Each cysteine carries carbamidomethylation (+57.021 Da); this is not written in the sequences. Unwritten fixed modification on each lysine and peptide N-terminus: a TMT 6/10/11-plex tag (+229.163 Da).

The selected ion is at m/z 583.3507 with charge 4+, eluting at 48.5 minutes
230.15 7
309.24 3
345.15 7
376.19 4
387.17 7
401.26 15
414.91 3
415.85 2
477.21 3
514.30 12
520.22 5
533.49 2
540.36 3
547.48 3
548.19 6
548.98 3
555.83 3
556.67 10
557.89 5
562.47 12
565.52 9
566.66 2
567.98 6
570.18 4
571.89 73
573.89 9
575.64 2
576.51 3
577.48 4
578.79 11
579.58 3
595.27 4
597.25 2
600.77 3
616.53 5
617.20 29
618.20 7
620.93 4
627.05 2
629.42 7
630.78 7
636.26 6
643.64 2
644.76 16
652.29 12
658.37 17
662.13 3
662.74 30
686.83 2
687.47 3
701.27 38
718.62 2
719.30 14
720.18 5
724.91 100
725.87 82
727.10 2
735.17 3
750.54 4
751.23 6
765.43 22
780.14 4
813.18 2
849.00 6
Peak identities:
* 345.15 = b1
* 376.19 = y1
* 401.26 = b3²⁺
* 514.30 = b5²⁺
* 617.20 = y4
* 618.20 = y4 M+1
* 644.76 = b7²⁺
* 652.29 = y10²⁺
* 662.74 = y14³⁺
* 701.27 = b8²⁺
* 765.43 = y12²⁺
Sequence: DVKPENFLVGRPGSK
Confidence in the match: 99%
Monoisotopic mass: 2329.3727 Da; Intensity explained: 28%; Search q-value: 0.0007; Protein: Casein kinase I isoform gamma-2 (Csnk1g2, Q8BVP5); Taxon: Mus musculus; Precursor neutral mass: 2329.374 Da; Residues whose order the peaks leave open: V2-K3, P4-E5, N6-F7, V9-R11, P12-S14

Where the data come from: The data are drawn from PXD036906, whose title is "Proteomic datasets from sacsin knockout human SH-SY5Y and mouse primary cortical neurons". The sample analysed here came from Mus musculus. Enzyme used for proteolysis: trypsin. The fragmentation method was CID. Fragment masses are of low resolution, good to about 0.5 m/z.